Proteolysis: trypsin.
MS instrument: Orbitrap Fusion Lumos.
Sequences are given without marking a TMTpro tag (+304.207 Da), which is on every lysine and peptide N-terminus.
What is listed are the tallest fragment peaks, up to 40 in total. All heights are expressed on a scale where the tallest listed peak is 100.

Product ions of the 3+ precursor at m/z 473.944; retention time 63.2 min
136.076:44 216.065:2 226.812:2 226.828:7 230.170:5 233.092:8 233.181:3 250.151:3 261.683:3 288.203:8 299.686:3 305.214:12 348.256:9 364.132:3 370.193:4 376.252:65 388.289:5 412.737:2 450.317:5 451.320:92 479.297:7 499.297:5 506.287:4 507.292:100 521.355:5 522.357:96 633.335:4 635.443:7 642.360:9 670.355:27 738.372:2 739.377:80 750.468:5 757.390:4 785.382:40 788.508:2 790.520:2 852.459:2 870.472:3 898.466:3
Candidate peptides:
1. MSFDIAK | 90%
Molecular formula: C52[13C]14H108N10[15N]4O17S | Intensity explained: 44% | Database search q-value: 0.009 | Order not fixed by the main ion series: M1-F3
Peak identities:
- y(1), 451.320
- y(2), 522.357
- y(2)²⁺, 261.683
- y(3), 635.443
- y(4), 750.468
- b(3), 670.355
- b(4), 785.382
- b(5), 898.466
- a(3), 642.360
- a(4), 757.390
- a(5), 870.472
- tag ion, 305.214